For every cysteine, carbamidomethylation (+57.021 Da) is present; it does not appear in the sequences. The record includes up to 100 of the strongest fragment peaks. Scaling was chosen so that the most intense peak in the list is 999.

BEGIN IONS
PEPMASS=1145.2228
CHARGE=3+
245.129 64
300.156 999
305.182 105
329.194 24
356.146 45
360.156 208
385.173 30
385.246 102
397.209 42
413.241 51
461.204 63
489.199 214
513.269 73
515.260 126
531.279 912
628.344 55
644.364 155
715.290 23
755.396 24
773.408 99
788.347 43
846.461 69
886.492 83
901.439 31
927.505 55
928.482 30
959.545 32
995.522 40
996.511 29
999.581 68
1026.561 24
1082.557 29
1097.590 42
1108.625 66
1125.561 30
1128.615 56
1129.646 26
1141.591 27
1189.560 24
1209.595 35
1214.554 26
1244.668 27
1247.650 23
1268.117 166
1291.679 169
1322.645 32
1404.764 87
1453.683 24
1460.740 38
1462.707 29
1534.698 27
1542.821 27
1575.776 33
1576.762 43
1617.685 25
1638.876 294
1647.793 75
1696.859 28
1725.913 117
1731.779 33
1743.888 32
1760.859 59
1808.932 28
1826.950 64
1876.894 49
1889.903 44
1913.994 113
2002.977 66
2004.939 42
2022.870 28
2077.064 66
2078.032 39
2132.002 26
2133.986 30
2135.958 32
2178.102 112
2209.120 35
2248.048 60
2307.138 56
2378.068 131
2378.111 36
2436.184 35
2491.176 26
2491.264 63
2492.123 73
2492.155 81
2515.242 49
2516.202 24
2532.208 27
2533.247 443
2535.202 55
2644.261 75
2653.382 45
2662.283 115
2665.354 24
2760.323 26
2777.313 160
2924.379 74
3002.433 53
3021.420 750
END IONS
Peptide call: ALDLPFDEPEETYSTSPHLYELLEIPEGTK
Conf.: 99%
Calculated monoisotopic mass: 3432.6501 Da
Share of listed intensity explained: 71%
Cleavages seen: 23 of 29
Source protein: RNA helicase (cshA, A0ABY3Z3Z7)
Location: 340-369
Organism: Streptomyces rimosus
Precursor neutral mass: 3432.647 Da
Peak annotations:
m/z 305.18: y3
m/z 531.28: y5
m/z 644.36: y6
m/z 773.41: y7
m/z 886.49: y8
m/z 999.58: y9
m/z 1128.62: y10
m/z 1291.68: y11
m/z 1404.76: y12
m/z 1638.88: y14
m/z 1725.91: y15
m/z 1826.95: y16
m/z 1913.99: y17
m/z 2077.06: y18
m/z 2178.10: y19
m/z 2307.14: y20
m/z 2436.18: y21
m/z 2533.25: y22
m/z 2662.28: y23
m/z 2777.31: y24
m/z 2924.38: y25
m/z 1462.71: y25++
m/z 3021.42: y26
m/z 300.16: b3
m/z 413.24: b4
m/z 901.44: b8
m/z 513.27: y5-H2O
m/z 755.40: y7-H2O
m/z 1808.93: y16-H2O
m/z 1209.60: y21-H2O++
m/z 2515.24: y22-H2O
m/z 2516.20: y22-NH3
m/z 2644.26: y23-H2O
m/z 1322.65: y23-H2O++
m/z 1453.68: y25-H2O++
m/z 385.25: a4
m/z 245.13: internal PF
m/z 356.15: internal EPE
m/z 360.16: internal PFD
m/z 385.17: internal PEGT
m/z 397.21: internal IPEG
m/z 489.20: internal PFDE

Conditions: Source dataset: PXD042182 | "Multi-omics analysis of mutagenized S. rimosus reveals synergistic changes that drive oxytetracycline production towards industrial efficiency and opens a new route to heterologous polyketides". The material is from Streptomyces rimosus subsp. rimosus. Sample details: material: cells. Peptides were produced with trypsin as the protease. Instrument: Q Exactive HF. Peaks come from MaxQuant's processed lists, in which most multiply charged fragments are given as 1+.